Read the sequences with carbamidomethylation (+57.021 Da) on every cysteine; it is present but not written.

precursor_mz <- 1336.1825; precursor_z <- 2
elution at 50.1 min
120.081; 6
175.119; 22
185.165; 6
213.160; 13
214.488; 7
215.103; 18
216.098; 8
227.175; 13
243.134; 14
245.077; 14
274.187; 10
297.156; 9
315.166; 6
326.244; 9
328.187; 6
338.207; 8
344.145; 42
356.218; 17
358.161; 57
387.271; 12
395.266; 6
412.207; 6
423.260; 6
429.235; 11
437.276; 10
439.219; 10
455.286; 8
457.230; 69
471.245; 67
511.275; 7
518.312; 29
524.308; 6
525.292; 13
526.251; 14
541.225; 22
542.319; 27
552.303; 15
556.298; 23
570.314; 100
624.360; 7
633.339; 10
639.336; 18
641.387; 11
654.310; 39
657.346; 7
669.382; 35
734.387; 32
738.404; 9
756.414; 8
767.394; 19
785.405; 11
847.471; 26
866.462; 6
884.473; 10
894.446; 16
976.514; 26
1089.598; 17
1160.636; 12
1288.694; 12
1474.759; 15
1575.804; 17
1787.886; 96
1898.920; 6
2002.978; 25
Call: VDELLVSQPDTGEQALEITDMLVR [99%]
Chemical formula: C114H191N29O42S; Monoisotopic mass: 2670.3422 Da; Precursor error: +3.1 ppm; Matched intensity: 81%; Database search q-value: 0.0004; Precursor neutral mass: 2670.350 Da; Order not fixed by the main ion series: V1-D2, P9-D10, G12-E13
Peaks accounted for:
| m/z | ion |
|---|---|
| 570.314 | b5 |
| 1787.886 | y16 |
| 457.230 | b4 |
| 471.245 | int(DELL) |
| 358.161 | int(DEL) |
| 344.145 | b3 |
| 669.382 | b6 |
| 734.387 | y6 |
| 518.312 | y4 |
| 542.319 | a5 |
| 976.514 | y8 |
| 847.471 | y7 |
| 2002.978 | y18 |
| 175.119 | y1 |
| 215.103 | b2 |
| 1089.598 | y9 |
| 356.218 | int(ELL) |
| 1575.804 | y14 |
| 894.446 | y16^2 |
| 552.303 | b5-18 |
| 1474.759 | y13 |
| 245.077 | int(DE) |
| 243.134 | int(EL) |
| 227.175 | int(LL) |
| 213.160 | int(LV) |
| 1160.636 | y10 |
| 387.271 | y3 |
| 1288.694 | y11 |
| 641.387 | a6 |
| 429.235 | a4 |
| 274.187 | y2 |
| 633.339 | y5 |
| 439.219 | b4-18 |
| 884.473 | b8 |
| 738.404 | b7-18 |
| 326.244 | int(LLV) |
| 297.156 | int(VSQ-18) |
| 756.414 | b7 |
| 216.098 | int(SQ) |
| 455.286 | int(ELLV) |
| 338.207 | int(ELL-18) |
| 185.165 | int(LV-28) |
| 315.166 | int(VSQ) |
| 1898.920 | y17-17 |
| 866.462 | b8-18 |

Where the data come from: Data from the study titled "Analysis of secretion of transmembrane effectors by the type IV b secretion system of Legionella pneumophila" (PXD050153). In terms of species, the sample is from Legionella pneumophila. For digestion, trypsin was used. Run on Q Exactive, fragmented with HCD.